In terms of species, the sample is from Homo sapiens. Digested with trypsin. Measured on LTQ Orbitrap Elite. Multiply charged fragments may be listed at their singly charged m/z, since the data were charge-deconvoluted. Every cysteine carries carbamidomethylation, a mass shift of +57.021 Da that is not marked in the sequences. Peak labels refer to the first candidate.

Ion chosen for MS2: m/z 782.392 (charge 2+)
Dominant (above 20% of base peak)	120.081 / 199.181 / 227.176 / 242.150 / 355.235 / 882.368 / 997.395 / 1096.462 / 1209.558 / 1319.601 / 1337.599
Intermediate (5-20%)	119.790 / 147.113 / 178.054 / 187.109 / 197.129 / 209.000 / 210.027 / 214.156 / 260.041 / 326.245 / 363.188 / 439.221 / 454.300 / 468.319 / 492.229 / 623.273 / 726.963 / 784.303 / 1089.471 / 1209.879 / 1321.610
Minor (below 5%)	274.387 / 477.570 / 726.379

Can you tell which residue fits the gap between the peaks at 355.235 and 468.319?
With a residue mass of 113.084, leucine or isoleucine (L/I) matches the gap of 113.084.

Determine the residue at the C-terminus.
K = lysine.

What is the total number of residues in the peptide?
It contains 13 residues.

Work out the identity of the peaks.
{"y9": 1096.46, "b3": 355.24, "y8": 997.40, "y10": 1209.56, "y11-H2O": 1319.60, "a2": 199.18, "internal LQ": 242.15, "y11": 1337.60, "y7": 882.37, "b2": 227.18, "y4": 492.23, "y3": 363.19, "internal LQ-CO": 214.16, "b4": 468.32, "internal LQIV": 454.30, "y5": 623.27, "y1": 147.11}

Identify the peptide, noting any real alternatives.
ILQIVDVCMESEK 99%

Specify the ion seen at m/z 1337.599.
The ion observed at m/z 1337.599 is y11. It represents the last 11 residues (QIVDVCMESEK), charge 1+.

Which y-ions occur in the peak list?
y1, y3, y4, y5, y7, y8, y9, y10 and y11.